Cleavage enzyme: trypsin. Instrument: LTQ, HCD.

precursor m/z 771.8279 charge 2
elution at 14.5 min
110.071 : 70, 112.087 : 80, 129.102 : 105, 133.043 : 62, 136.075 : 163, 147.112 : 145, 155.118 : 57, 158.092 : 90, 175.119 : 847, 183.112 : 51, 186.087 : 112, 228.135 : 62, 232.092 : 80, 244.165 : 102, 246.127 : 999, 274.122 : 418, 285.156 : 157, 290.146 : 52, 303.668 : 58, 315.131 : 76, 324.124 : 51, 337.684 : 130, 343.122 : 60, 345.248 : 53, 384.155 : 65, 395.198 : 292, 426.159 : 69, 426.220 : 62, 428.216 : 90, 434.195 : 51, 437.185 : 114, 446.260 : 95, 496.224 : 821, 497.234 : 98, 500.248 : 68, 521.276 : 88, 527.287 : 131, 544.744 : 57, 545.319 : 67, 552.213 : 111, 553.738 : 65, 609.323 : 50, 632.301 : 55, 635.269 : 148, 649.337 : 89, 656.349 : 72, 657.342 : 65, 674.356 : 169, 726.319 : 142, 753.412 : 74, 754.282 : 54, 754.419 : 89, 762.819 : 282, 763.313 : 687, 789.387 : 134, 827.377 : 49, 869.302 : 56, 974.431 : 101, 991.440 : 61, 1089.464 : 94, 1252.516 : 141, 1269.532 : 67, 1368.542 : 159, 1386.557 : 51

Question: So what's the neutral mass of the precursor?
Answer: (m/z − 1.00728) × 2 = 1541.641 Da.

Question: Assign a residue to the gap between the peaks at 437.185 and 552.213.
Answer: The two peaks differ by 115.028; this matches aspartate (D), residue mass 115.027.

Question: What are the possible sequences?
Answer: C(cam)IYDSDDEVRDR 99%

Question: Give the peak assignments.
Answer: y1 = 175.119, y2 = 290.146, y4 = 545.319, y5 = 674.356, y6 = 789.387, y6++ = 395.198, y8 = 991.440, y8++ = 496.224, y9++ = 553.738, y10 = 1269.532, y10++ = 635.269, b2 = 274.122, b3 = 437.185, b4 = 552.213, b6 = 754.282, b7 = 869.302, b11 = 1368.542, y1-NH3 = 158.092, y5-H2O = 656.349, y8-NH3 = 974.431, y10-NH3 = 1252.516, a1 = 133.043, a2 = 246.127, p-H2O++ = 762.819, p-NH3++ = 763.313, int(DEVR) = 500.248, imm R-NH3 = 112.087, imm Y = 136.075

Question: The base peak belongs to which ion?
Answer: The ion at m/z 246.127 is a2, corresponding to the first 2 residues (CI), charge 1+, minus CO.

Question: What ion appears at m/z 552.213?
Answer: m/z 552.213 is labelled b4, which refers to the first 4 residues (CIYD), charge 1+.